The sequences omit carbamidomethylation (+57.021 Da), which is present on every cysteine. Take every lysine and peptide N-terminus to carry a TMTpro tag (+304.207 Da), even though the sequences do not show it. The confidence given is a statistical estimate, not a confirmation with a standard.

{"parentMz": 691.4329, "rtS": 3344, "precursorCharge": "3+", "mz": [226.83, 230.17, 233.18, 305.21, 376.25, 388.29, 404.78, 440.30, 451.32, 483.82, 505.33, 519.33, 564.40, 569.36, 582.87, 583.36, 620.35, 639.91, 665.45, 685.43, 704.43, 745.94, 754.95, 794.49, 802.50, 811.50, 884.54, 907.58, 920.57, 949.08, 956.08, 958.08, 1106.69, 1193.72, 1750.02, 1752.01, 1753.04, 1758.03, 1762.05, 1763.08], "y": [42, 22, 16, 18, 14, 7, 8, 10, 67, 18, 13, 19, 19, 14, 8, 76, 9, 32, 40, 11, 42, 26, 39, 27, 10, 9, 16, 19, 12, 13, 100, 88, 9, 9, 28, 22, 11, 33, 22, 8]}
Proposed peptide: AKASAQLETIK 99%
PTMs: only the fixed ones
Elemental formula: C74[13C]21H165N17[15N]6O26
Precursor mass error: -2.6 ppm
Matched intensity: 52%
Cleavages seen: 10 of 10
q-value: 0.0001
Observed mass: 2071.277 Da
Residues the ladder does not order: none
Identified fragments:
305.21  whole tag
376.25  b1+
404.78  b2++
440.30  b3++
451.32  y1+
483.82  b4++
519.33  b5++
564.40  y2+
583.36  b6++
639.91  b7++
665.45  y3+
685.43  precursor-H2O+++
704.43  b8++
745.94  b9-H2O++
754.95  b9++
794.49  y4+
802.50  b10-H2O++
811.50  b10++
907.58  y5+
1106.69  y7+
1193.72  y8+

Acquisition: Peptides were produced with trypsin as the protease. The peptides were measured on Orbitrap Fusion Lumos.